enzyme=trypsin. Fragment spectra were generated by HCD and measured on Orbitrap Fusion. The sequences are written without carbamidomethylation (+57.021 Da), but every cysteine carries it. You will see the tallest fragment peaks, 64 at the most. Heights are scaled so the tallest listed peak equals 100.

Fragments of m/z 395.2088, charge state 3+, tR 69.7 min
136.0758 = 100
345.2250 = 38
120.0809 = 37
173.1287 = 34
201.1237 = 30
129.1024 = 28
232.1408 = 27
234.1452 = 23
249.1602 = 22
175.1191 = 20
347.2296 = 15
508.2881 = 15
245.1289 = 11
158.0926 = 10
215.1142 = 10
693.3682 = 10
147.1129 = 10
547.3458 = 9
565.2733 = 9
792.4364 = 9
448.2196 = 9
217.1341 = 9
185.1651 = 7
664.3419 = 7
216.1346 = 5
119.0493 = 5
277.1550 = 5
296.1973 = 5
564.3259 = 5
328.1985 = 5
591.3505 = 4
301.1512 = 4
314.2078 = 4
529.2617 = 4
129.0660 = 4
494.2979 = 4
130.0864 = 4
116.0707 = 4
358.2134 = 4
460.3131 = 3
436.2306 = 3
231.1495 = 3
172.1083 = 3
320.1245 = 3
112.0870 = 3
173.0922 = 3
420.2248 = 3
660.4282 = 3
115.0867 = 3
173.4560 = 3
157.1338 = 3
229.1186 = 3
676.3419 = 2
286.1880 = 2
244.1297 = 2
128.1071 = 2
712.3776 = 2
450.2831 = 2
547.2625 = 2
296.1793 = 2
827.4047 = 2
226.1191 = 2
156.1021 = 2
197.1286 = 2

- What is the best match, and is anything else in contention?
  DIKN[+0.9840]GFYLGR
Reliability: almost certain
Alternatives: -

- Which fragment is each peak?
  [(175.1191, "y1"), (232.1408, "y2"), (345.2250, "y3"), (508.2881, "y4"), (712.3776, "y6"), (827.4047, "y7"), (229.1186, "b2"), (529.2617, "b5"), (158.0926, "y1-17"), (215.1142, "y2-17"), (328.1985, "y3-17"), (201.1237, "a2"), (216.1346, "int. KN[+0.9840]-28"), (244.1297, "int. KN[+0.9840]"), (249.1602, "int. YL-28"), (277.1550, "int. YL"), (301.1512, "int. KN[+0.9840]G"), (320.1245, "int. N[+0.9840]GF"), (448.2196, "int. KN[+0.9840]GF"), (112.0870, "R-17 immonium"), (120.0809, "F immonium"), (136.0758, "Y immonium")]

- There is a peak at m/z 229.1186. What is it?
  m/z 229.1186 is b2: the first 2 residues (DI), charge 1+.